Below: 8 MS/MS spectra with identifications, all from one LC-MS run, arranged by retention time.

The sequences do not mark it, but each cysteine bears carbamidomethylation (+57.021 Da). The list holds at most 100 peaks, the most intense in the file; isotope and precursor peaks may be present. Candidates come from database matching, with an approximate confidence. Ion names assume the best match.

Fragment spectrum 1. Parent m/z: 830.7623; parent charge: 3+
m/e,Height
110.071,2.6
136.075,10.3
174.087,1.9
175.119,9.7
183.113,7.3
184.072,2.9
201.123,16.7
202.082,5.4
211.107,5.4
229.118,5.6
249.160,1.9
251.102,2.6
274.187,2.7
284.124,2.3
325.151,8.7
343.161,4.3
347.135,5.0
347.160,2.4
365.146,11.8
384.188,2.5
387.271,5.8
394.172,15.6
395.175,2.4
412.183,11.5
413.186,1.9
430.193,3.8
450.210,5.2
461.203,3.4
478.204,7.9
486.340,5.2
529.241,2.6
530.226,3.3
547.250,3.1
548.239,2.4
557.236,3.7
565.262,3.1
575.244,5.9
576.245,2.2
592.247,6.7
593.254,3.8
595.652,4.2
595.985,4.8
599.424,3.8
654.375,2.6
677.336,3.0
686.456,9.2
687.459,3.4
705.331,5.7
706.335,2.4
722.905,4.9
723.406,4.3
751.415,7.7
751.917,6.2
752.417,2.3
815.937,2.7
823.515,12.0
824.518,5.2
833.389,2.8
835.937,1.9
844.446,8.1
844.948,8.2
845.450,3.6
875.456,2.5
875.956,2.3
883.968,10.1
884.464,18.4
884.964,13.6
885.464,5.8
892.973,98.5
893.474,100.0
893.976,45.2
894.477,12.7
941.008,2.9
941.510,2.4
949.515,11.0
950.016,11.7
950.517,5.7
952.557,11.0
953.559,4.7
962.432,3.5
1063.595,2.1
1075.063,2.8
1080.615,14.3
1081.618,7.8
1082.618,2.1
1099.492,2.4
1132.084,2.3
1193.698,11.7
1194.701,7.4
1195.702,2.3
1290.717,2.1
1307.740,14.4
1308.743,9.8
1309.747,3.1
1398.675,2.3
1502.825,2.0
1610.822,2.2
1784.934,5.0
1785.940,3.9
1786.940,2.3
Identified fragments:
y1 +R	175.119
y2 +V	274.187
y3 +L	387.271
y4 +V	486.340
y5 +I	599.424
y6 +S	686.456
y7 +H	823.515
y8 +E	952.557
y9 +Q	1080.615
y10 +L	1193.698
y11 +N	1307.740
y11²⁺	654.375
y12²⁺ +H	722.905
y13²⁺ +G	751.415
y14²⁺ +E	815.937
y15²⁺ +G	844.446
y16 +P	1784.934
y16²⁺	892.973
y17²⁺ +I	949.515
b2 +EV	229.118
b3 +N	343.161
b4 +S	430.193
y9-NH3	1063.595
y11-NH3	1290.717
y15-NH3²⁺	835.937
y16-H2O²⁺	883.968
y16-NH3²⁺	884.464
y17-NH3²⁺	941.008
b2-H2O	211.107
b3-H2O	325.151
b4-H2O	412.183
b5-H2O	575.244
a2	201.123
internal-NS-CO	174.087
internal-NS-H2O	184.072
internal-NS	202.082
internal-SY	251.102
internal-PGE	284.124
internal-NSY-H2O	347.135
internal-NSY	365.146
internal-PGEGH	478.204
internal-PGEGHN	592.247
imm H	110.071
imm Y	136.075
b4-H2O isotope	413.186
b5-H2O isotope	576.245
internal-PGEGHN isotope	593.254
y6 isotope	687.459
y12²⁺ isotope	723.406
y13²⁺ isotope	751.917
y13²⁺ 2nd isotope	752.417
y7 isotope	824.518
y15²⁺ isotope	844.948
y15²⁺ 2nd isotope	845.450
y16-NH3²⁺ isotope	884.964
y16-NH3²⁺ 2nd isotope	885.464
y16²⁺ isotope	893.474
y16²⁺ 2nd isotope	893.976
y16²⁺ 3rd isotope	894.477
y17-NH3²⁺ isotope	941.510
y17²⁺ isotope	950.016
y17²⁺ 2nd isotope	950.517
y8 isotope	953.559
y9 isotope	1081.618
y9 2nd isotope	1082.618
y10 isotope	1194.701
y10 2nd isotope	1195.702
y11 isotope	1308.743
y11 2nd isotope	1309.747
y16 isotope	1785.940
y16 2nd isotope	1786.940
First choice: EVNSYIPGEGHNLQEHSIVLVR (firm)
Modified residues: none
Calculated monoisotopic mass: 2489.2663 Da
Precursor mass error: -0.5 ppm
Cleavages seen: 20 of 21

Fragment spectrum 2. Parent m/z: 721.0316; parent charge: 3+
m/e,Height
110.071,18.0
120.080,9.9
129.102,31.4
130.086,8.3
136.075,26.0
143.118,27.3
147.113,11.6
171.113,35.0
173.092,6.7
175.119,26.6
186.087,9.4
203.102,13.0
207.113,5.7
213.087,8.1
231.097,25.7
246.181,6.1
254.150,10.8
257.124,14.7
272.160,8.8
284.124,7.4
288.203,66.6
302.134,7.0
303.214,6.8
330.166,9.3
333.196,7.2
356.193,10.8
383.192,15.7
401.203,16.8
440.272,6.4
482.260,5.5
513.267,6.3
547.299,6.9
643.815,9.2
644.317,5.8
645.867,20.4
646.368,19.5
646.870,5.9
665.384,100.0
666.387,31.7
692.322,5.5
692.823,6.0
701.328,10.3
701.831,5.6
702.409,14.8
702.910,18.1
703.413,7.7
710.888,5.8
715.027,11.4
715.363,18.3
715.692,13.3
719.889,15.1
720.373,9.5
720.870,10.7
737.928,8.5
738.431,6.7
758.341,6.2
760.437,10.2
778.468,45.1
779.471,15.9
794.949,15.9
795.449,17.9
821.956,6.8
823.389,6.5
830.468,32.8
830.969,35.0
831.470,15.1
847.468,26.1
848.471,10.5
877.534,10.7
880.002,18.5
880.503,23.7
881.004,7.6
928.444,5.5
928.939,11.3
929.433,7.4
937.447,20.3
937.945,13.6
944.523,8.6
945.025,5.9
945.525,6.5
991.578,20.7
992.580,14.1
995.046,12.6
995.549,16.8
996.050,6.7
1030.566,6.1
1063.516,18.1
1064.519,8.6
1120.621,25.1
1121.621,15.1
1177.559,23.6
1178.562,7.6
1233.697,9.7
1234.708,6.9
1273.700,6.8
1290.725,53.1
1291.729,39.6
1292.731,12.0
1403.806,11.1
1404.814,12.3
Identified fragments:
y1 +R	175.119
y2 +L	288.203
y6	760.437
y7 +S	847.468
b5	547.299
b11	1063.516
b12 +N	1177.559
b14²⁺ +HS	701.328
b16²⁺ +ML	823.389
b18²⁺ +LD	937.447
b14-H2O²⁺	692.322
b15-NH3²⁺	758.341
b18-H2O²⁺	928.444
b18-NH3²⁺	928.939
parent-H2O³⁺	715.027
parent-NH3³⁺	715.363
imm H	110.071
imm Y	136.075
b14-H2O²⁺ isotope	692.823
b14²⁺ isotope	701.831
parent-NH3³⁺ isotope	715.692
y7 isotope	848.471
b18-NH3²⁺ isotope	929.433
b18²⁺ isotope	937.945
b11 isotope	1064.519
b12 isotope	1178.562
First choice: RGYGIVSGGTDNHSMLLDLR (good)
Modified residues: none
Calculated monoisotopic mass: 2160.0746 Da
Precursor mass error: -0.7 ppm
Cleavages seen: 8 of 19

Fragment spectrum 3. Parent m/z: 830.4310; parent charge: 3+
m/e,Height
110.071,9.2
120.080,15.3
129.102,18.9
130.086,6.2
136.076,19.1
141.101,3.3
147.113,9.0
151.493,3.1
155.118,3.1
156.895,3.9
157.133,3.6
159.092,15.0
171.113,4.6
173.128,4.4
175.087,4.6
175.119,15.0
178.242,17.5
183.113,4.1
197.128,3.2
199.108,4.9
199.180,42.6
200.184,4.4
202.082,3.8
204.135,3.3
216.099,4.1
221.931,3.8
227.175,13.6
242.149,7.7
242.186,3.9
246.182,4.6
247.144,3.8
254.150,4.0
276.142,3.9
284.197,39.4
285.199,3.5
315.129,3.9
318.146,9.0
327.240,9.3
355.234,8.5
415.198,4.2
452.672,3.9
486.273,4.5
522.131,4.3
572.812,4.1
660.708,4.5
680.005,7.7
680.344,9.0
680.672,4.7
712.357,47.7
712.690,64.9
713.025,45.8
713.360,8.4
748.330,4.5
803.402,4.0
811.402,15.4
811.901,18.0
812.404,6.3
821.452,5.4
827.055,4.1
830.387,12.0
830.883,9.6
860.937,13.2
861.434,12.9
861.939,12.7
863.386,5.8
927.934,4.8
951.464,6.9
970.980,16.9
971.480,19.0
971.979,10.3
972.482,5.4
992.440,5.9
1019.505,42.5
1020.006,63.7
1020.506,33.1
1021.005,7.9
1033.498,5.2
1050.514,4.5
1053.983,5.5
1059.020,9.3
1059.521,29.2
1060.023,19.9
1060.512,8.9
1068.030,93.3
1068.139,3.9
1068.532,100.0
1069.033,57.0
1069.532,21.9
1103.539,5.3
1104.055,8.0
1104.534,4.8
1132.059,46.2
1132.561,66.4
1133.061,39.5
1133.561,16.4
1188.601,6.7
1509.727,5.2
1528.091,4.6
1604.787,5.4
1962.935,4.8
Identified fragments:
y1 +R	175.119
y14²⁺	811.402
y15²⁺ +V	860.937
y17²⁺ +GY	970.980
y18²⁺ +P	1019.505
y19²⁺ +P	1068.030
y20²⁺ +A	1103.539
y21²⁺ +G	1132.059
y22²⁺ +I	1188.601
b2 +LI	227.175
b3 +G	284.197
b4 +A	355.234
y19-H2O²⁺	1059.020
y19-NH3²⁺	1059.521
a2	199.180
a4	327.240
internal-IG	171.113
internal-QL	242.149
internal-PGY	318.146
internal-PPGY	415.198
imm Y	136.076
a2 isotope	200.184
b3 isotope	285.199
y14²⁺ isotope	811.901
y14²⁺ 2nd isotope	812.404
y15²⁺ isotope	861.434
y15²⁺ 2nd isotope	861.939
y17²⁺ isotope	971.480
y17²⁺ 2nd isotope	971.979
y17²⁺ 3rd isotope	972.482
y18²⁺ isotope	1020.006
y18²⁺ 2nd isotope	1020.506
y18²⁺ 3rd isotope	1021.005
y19-NH3²⁺ isotope	1060.023
y19²⁺ isotope	1068.532
y19²⁺ 2nd isotope	1069.033
y19²⁺ 3rd isotope	1069.532
y21²⁺ isotope	1132.561
y21²⁺ 2nd isotope	1133.061
y21²⁺ 3rd isotope	1133.561
First choice: LIGAPPGYVGYEEGGQLTEQVRR (good)
Modified residues: none
Calculated monoisotopic mass: 2488.2710 Da
Precursor mass error: +0.1 ppm
Cleavages seen: 9 of 22

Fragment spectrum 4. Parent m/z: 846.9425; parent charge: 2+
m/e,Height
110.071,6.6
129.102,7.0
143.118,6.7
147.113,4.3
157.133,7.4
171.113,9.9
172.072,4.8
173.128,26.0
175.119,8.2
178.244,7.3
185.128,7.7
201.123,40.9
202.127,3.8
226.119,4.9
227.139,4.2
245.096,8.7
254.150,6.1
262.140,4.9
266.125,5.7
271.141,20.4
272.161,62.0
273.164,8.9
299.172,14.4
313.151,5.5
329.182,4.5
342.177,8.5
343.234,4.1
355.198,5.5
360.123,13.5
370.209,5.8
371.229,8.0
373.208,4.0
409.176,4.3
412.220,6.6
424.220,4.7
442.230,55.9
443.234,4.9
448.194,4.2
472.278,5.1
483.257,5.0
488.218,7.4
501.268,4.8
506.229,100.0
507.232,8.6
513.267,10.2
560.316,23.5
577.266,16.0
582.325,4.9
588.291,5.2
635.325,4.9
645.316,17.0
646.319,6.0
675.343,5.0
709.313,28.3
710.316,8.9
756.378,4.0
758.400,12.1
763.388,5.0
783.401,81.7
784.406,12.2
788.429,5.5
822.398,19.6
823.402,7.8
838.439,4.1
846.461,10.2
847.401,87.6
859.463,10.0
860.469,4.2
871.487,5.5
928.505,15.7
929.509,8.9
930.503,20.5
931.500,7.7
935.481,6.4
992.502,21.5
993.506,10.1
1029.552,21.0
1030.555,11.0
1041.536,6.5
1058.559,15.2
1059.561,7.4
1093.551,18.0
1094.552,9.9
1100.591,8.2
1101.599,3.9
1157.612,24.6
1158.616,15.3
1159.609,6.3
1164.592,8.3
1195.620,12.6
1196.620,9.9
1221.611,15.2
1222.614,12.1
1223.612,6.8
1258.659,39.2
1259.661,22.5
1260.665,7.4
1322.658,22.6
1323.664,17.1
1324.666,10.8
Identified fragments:
y1 +R	175.119
y6	709.313
y7 +L	822.398
y8 +L	935.481
y9 +G	992.502
y10 +T	1093.551
y11 +A	1164.592
y12 +G	1221.611
y13 +T	1322.658
b2 +TV	201.123
b3 +A	272.161
b4 +V	371.229
b5 +T	472.278
b9	758.400
b10 +L	871.487
y5-CH4SO	588.291
y6-CH4SO	645.316
y9-CH4SO	928.505
y10-CH4SO	1029.552
y11-CH4SO	1100.591
y12-CH4SO	1157.612
y13-CH4SO	1258.659
b3-H2O	254.150
b7-H2O	582.325
a2	173.128
a4	343.234
internal-AVTG	329.182
b2 isotope	202.127
b3 isotope	273.164
y6-CH4SO isotope	646.319
y6 isotope	710.316
y7 isotope	823.402
y9-CH4SO isotope	929.509
y9 isotope	993.506
y10-CH4SO isotope	1030.555
y10 isotope	1094.552
y11-CH4SO isotope	1101.599
y12-CH4SO isotope	1158.616
y12 isotope	1222.614
y12 2nd isotope	1223.612
y13-CH4SO isotope	1259.661
y13-CH4SO 2nd isotope	1260.665
y13 isotope	1323.664
y13 2nd isotope	1324.666
First choice: TVAVTGATGLLGACM(ox)VR (firm)
Modified residues: oxidation on M15
Calculated monoisotopic mass: 1691.8699 Da
Precursor mass error: +0.3 ppm
Cleavages seen: 11 of 16

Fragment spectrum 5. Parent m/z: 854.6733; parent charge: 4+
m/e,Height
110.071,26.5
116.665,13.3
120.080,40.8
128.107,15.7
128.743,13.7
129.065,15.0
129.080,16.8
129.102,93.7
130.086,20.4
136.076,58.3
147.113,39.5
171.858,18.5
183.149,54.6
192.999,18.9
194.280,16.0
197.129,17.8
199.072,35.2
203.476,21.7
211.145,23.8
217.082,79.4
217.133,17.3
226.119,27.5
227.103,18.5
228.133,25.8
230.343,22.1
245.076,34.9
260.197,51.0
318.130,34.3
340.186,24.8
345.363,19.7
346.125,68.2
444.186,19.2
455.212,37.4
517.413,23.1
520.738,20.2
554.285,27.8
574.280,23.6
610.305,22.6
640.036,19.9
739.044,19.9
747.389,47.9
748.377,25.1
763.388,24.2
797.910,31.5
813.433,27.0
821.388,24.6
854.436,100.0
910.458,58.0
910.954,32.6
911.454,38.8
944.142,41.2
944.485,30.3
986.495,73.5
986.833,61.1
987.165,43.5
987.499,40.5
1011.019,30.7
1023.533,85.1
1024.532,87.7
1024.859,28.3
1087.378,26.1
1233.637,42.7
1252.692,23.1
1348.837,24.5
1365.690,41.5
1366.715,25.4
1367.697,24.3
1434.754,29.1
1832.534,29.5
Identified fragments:
y1 +K	147.113
y2 +L	260.197
y7	747.389
y8 +Y	910.458
y9 +L	1023.533
y12 +DQV	1365.690
y27³⁺	986.495
b2 +TD	217.082
b3 +E	346.125
y1-H2O	129.102
y1-NH3	130.086
y11-NH3	1233.637
b2-H2O	199.072
a3	318.130
imm Y	136.076
y8 isotope	911.454
y27³⁺ isotope	986.833
y27³⁺ 2nd isotope	987.165
y27³⁺ 3rd isotope	987.499
y9 isotope	1024.532
First choice: TDELGAEEGEPRPADIEKLDQVLYVDASDLK (good)
Modified residues: none
Calculated monoisotopic mass: 3414.6678 Da
Precursor mass error: -1.1 ppm
Cleavages seen: 9 of 30

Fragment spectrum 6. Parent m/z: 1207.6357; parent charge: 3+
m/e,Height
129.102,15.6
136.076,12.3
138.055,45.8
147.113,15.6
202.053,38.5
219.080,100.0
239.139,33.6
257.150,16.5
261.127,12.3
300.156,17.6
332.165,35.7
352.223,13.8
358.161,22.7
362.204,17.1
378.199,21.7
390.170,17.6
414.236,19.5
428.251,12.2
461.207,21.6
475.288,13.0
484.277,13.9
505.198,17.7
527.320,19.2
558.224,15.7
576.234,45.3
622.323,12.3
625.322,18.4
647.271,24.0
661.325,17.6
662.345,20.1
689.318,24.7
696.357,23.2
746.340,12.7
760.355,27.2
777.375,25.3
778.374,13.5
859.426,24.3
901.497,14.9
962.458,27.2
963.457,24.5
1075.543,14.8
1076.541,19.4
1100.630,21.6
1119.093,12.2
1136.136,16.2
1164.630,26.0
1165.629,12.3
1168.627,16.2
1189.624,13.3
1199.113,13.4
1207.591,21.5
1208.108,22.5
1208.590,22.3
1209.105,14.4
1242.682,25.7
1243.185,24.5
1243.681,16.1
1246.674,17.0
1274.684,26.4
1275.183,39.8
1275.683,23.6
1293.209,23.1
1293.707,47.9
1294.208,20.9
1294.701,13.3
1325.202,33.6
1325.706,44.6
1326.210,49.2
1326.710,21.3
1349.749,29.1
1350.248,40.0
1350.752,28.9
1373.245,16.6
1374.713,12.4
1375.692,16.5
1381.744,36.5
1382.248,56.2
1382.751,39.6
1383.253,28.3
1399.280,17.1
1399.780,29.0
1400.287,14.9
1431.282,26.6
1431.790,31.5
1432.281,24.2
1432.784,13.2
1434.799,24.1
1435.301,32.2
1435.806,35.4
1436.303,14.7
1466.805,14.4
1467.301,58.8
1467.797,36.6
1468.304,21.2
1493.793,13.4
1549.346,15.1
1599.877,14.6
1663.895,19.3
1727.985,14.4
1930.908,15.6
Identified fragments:
y1 +K	147.113
y4 +GSA	362.204
y5 +L	475.288
y6 +M(ox)	622.323
y11	1164.630
y14 +TLD	1493.793
y16 +GL	1663.895
y25²⁺	1274.684
y26²⁺ +T	1325.202
y27²⁺ +L	1381.744
y28²⁺ +V	1431.282
y29²⁺ +A	1466.805
b2 +AM(ox)	219.080
b3 +L	332.165
b4 +E	461.207
b5 +D	576.234
b6 +I	689.318
b7 +A	760.355
b8 +V	859.426
y1-H2O	129.102
y9-CH4SO	901.497
y11-CH4SO	1100.630
y17-CH4SO	1727.985
y25-CH4SO²⁺	1242.682
y26-CH4SO²⁺	1293.209
y27-CH4SO²⁺	1349.749
y27-NH3²⁺	1373.245
y28-CH4SO²⁺	1399.280
y29-CH4SO²⁺	1434.799
b5-H2O	558.224
b6-CH4SO	625.322
b7-CH4SO	696.357
a6	661.325
internal-DIA	300.156
internal-LED	358.161
internal-M(ox)LE	390.170
internal-DKGL	414.236
internal-LDKA	428.251
internal-M(ox)LED	505.198
y11 isotope	1165.629
y25-CH4SO²⁺ isotope	1243.185
y25-CH4SO²⁺ 2nd isotope	1243.681
y25²⁺ isotope	1275.183
y25²⁺ 2nd isotope	1275.683
y26-CH4SO²⁺ isotope	1293.707
y26-CH4SO²⁺ 2nd isotope	1294.208
y26-CH4SO²⁺ 3rd isotope	1294.701
y26²⁺ isotope	1325.706
y26²⁺ 2nd isotope	1326.210
y26²⁺ 3rd isotope	1326.710
y27-CH4SO²⁺ isotope	1350.248
y27-CH4SO²⁺ 2nd isotope	1350.752
y27²⁺ isotope	1382.248
y27²⁺ 2nd isotope	1382.751
y27²⁺ 3rd isotope	1383.253
y28-CH4SO²⁺ isotope	1399.780
y28-CH4SO²⁺ 2nd isotope	1400.287
y28²⁺ isotope	1431.790
y28²⁺ 2nd isotope	1432.281
y28²⁺ 3rd isotope	1432.784
y29-CH4SO²⁺ isotope	1435.301
y29-CH4SO²⁺ 2nd isotope	1435.806
y29-CH4SO²⁺ 3rd isotope	1436.303
First choice: AM(ox)LEDIAVLTGGVVISEDKGLTLDKATLEM(ox)LGSAK (firm)
Modified residues: oxidation on M2 and oxidation on M30
Calculated monoisotopic mass: 3619.8940 Da
Precursor mass error: -2.4 ppm
Cleavages seen: 16 of 34

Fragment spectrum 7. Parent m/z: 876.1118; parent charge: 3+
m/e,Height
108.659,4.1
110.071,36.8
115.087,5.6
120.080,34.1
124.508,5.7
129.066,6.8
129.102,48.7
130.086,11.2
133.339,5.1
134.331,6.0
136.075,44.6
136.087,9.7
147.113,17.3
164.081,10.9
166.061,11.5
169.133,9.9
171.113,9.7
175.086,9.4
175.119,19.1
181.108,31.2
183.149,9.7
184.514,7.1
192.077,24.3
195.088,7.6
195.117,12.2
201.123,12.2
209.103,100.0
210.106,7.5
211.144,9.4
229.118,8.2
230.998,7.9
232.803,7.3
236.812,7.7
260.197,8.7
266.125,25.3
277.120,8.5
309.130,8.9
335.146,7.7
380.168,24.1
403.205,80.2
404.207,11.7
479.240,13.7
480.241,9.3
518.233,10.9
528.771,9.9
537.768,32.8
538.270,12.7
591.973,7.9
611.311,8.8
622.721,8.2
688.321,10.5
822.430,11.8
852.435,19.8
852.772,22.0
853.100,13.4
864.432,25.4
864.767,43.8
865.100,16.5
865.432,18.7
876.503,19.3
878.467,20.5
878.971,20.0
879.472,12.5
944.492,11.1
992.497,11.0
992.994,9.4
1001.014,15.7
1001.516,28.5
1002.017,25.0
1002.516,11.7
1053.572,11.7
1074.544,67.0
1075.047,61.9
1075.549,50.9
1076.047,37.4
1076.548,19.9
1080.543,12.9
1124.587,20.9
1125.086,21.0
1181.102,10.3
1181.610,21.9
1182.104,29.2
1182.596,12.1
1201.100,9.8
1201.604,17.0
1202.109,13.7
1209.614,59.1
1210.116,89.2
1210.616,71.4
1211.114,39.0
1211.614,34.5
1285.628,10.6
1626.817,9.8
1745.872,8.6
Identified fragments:
y1 +R	175.119
y4 +GNG	403.205
y5 +D	518.233
y10²⁺	537.768
y16²⁺	878.467
y18²⁺ +NM	1001.014
y21²⁺ +NVF	1181.102
y22²⁺ +G	1209.614
y23³⁺ +H	852.435
b2 +AH	209.103
b3 +G	266.125
b4 +N	380.168
b5 +V	479.240
y18-NH3²⁺	992.497
y22-NH3²⁺	1201.100
a2	181.108
internal-HG	195.088
internal-LD-CO	201.123
internal-LD	229.118
internal-HGN	309.130
imm H	110.071
imm F	120.080
b2 isotope	210.106
y4 isotope	404.207
b5 isotope	480.241
y10²⁺ isotope	538.270
y23³⁺ isotope	852.772
y23³⁺ 2nd isotope	853.100
y16²⁺ isotope	878.971
y16²⁺ 2nd isotope	879.472
y18-NH3²⁺ isotope	992.994
y18²⁺ isotope	1001.516
y18²⁺ 2nd isotope	1002.017
y18²⁺ 3rd isotope	1002.516
y21²⁺ isotope	1181.610
y21²⁺ 2nd isotope	1182.104
y21²⁺ 3rd isotope	1182.596
y22-NH3²⁺ isotope	1201.604
y22-NH3²⁺ 2nd isotope	1202.109
y22²⁺ isotope	1210.116
y22²⁺ 2nd isotope	1210.616
y22²⁺ 3rd isotope	1211.114
First choice: AHGNVFNMLLQVLDEGRLTDGNGR (good)
Modified residues: none
Calculated monoisotopic mass: 2625.3082 Da
Precursor mass error: +2.1 ppm
Cleavages seen: 11 of 23

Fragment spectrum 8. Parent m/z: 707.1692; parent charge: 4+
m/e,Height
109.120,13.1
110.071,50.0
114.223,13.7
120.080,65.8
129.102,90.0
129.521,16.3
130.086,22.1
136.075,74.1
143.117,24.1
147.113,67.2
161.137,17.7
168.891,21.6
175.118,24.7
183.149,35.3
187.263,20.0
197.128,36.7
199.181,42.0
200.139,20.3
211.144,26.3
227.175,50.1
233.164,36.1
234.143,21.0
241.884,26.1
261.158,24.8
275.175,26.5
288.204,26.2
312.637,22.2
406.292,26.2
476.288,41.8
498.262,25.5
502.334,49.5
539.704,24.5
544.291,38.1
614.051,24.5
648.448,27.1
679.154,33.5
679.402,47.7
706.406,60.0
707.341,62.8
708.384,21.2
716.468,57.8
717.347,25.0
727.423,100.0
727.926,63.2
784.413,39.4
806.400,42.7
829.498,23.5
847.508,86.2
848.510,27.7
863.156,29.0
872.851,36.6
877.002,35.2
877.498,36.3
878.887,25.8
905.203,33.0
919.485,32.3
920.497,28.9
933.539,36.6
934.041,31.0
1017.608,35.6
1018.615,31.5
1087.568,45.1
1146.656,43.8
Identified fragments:
y1 +K	147.113
y4 +LNK	502.334
y6 +TL	716.468
y7 +M	847.508
y9 +GI	1017.608
y10 +E	1146.656
y18³⁺	679.402
y22³⁺	829.498
b2 +LP	211.144
b8	919.485
b13²⁺	727.423
b17²⁺	933.539
y1-H2O	129.102
y1-NH3	130.086
a2	183.149
internal-PKPVII	648.448
imm H	110.071
b13²⁺ isotope	727.926
y7 isotope	848.510
b8 isotope	920.497
b17²⁺ isotope	934.041
y9 isotope	1018.615
First choice: LPETIHVEPKPVIIIEGIMTLLNKK (firm)
Modified residues: none
Calculated monoisotopic mass: 2824.6500 Da
Precursor mass error: -0.8 ppm
Cleavages seen: 12 of 24

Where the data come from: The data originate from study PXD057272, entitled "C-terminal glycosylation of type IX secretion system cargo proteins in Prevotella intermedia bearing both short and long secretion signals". Taxonomy: Prevotella intermedia ATCC 25611 = DSM 20706. The study characterises C-terminal glycosylation and signal cleavage of type IX secretion system cargo proteins in Prevotella intermedia, which carry short or long C-terminal signal domains. Membrane and outer membrane vesicle fractions were partially deglycosylated, separated by SDS-PAGE into gel segments and analysed by LC-MS/MS; culture fluid proteins below 10 kDa were analysed to locate cleavage sites. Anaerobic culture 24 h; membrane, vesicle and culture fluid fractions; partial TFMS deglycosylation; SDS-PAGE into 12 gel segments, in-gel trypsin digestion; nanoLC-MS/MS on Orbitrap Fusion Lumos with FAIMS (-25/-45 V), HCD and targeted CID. The sample: strain: ATCC 25611; medium: brain-heart infusion and tryptic soy broth with hemin, vitamin K and cysteine; time: 24 h growth. The proteins had been digested by trypsin. Source instrument: Orbitrap Fusion Lumos.